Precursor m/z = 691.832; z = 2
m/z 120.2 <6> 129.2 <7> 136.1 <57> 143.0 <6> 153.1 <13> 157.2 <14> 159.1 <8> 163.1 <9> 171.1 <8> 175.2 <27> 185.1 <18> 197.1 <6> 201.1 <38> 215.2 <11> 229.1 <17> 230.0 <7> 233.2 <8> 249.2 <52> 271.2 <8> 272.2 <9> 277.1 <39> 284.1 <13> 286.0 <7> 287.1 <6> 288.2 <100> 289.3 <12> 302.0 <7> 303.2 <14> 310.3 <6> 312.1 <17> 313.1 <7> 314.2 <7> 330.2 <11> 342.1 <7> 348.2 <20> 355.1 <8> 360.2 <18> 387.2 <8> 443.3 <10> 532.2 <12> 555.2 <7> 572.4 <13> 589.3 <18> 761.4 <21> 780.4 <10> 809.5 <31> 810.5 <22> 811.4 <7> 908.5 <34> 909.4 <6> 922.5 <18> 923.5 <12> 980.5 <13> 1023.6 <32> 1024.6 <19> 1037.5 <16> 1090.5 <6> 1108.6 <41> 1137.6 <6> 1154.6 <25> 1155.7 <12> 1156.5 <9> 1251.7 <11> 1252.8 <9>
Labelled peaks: y1 +R at 175.2; y2 +I at 288.2; y4 +WD at 589.3; y6 +GY at 809.5; y7 +L at 922.5; y8 +T at 1023.6; y9 +M at 1154.6; y10 +P at 1251.7; b2 +MP at 229.1; b3 +M at 360.2; b8 at 980.5; y1-H2O at 157.2; y2-NH3 at 271.2; y4-NH3 at 572.4; y9-NH3 at 1137.6; b3-H2O at 342.1; b4-H2O at 443.3; a2 at 201.1; imm(Y) at 136.1; imm(W) at 159.1; y7 iso1 at 923.5; y8 iso1 at 1024.6; y9 iso1 at 1155.7; y10 iso1 at 1252.8
Best hit: MPMTLGYWDIR (99%)
Mods: none; Formula: C63H95N15O16S2; Monoisotopic mass: 1381.6523 Da; Cleavages seen: 9 of 10; Measured neutral mass: 1381.649 Da

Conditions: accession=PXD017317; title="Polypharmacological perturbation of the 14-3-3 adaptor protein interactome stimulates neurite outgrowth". The specimen is from Rattus norvegicus. Sample conditions: material: cortical neuron lysate; time: 7 days in vitro; extract: GST-14-3-3 epsilon pull-down. Cleavage enzyme: trypsin. Measured on Orbitrap Fusion. Fragment masses are of low resolution, good to about 0.5 m/z.